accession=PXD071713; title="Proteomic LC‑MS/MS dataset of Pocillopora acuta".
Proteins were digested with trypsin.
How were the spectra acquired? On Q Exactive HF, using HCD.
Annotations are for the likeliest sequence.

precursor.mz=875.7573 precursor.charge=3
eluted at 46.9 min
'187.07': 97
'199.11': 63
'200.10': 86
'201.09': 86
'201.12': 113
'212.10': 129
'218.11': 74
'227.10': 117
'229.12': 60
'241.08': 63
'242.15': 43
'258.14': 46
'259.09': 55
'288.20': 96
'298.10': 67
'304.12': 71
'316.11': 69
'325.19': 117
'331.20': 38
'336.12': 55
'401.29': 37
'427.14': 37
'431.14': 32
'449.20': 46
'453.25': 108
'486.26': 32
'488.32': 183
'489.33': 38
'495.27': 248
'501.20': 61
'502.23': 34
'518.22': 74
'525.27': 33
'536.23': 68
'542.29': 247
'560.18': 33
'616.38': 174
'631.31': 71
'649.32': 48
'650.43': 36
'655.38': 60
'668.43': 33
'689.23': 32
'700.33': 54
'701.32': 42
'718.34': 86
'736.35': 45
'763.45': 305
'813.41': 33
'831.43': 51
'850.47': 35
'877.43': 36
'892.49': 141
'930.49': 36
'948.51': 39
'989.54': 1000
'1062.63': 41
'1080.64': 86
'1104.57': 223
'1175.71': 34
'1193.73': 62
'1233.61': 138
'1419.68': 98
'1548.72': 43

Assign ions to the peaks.
288.20: y2; 401.29: y3; 488.32: y4; 616.38: y5; 763.45: y6; 892.49: y7; 989.54: y8; 495.27: y8 2+; 1104.57: y9; 1233.61: y10; 1419.68: y12; 1548.72: y13; 201.12: b2; 258.14: b3; 536.23: b5; 649.32: b6; 736.35: b7; 948.51: b9; 486.26: y8-H2O 2+; 518.22: b5-H2O; 631.31: b6-H2O; 718.34: b7-H2O; 831.43: b8-H2O; 930.49: b9-H2O; 187.07: int(EG); 199.11: int(PE-CO); 227.10: int(PE); 229.12: int(DL); 241.08: int(EE-H2O); 259.09: int(EE); 298.10: int(EEG-H2O); 316.11: int(EEG); 336.12: int(GYD); 431.14: int(GEED); 449.20: int(LGYD); 502.23: int(PEFQ)

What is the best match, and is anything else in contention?
1) SLGYDLSIVEEGEEDPEFQSILR [0.99]

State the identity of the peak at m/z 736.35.
What appears at m/z 736.35 is b7, namely the first 7 residues (SLGYDLS), charge 1+.

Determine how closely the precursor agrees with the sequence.
Expected m/z 875.7571; deviation +0.3 ppm.

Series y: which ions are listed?
y2, y3, y4, y5, y6, y7, y8, y9, y10, y12 and y13.

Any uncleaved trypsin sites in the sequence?
It has none.